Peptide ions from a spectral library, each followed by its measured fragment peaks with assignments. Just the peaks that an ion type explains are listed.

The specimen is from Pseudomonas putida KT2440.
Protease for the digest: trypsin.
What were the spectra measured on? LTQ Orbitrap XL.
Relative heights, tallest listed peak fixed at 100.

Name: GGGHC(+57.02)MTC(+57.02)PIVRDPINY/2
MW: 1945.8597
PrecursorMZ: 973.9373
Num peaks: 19
281.135 55 a4
309.131 78 b4
469.161 47 b5
506.265 11 y4
600.203 25 b6
701.251 11 b7
721.301 25 b13 2+
777.382 39 y6
826.376 51 b15 2+
883.400 27 b16 2+
883.907 41 b16 2+ isotope
964.926 24 precursor-H2O 2+
965.423 43 precursor-NH3 2+
1086.593 100 y9
1246.612 46 y10
1347.671 61 y11
1441.614 24 b13
1478.711 62 y12
1638.731 49 y13
How sure: 99%